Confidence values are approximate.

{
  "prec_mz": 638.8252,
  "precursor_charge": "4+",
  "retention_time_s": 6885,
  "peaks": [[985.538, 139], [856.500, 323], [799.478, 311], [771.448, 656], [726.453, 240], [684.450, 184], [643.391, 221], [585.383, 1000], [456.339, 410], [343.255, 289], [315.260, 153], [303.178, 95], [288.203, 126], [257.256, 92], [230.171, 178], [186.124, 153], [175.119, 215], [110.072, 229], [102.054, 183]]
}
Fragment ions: y1 at 175.119, y2 at 303.178, y5 at 643.391, y6 at 771.448, b1 at 343.255, b2 at 456.339, b3 at 585.383, b4 at 684.450, b5 at 799.478, b6 at 856.500, b7 at 985.538, a1 at 315.260, E immonium at 102.054, H immonium at 110.072, whole tag at 230.171
Suggested sequence: (+229.16)-IIEVN(+0.98)GENVEDDSHQQVIQR - very strong, 99%
Modifications: a TMT 6/10/11-plex tag on the N-terminus and deamidation on N5
Monoisotopic mass: 2551.2717 Da
Matched intensity: 88%
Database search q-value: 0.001
Organism: Mytilus galloprovincialis
Observed mass: 2551.272 Da

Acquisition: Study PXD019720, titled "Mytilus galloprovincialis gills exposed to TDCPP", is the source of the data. The sample analysed here came from Mytilus galloprovincialis. Sample conditions: run type: fraction series; material: gills; mixed conditions: control, solvent control (acetone) and TDCPP 10 µg/L at 7 and 28 days; extract: high pH reversed-phase peptide fraction; fraction: fraction 1. Cleaved with trypsin. Instrument for these spectra: LTQ Orbitrap Elite.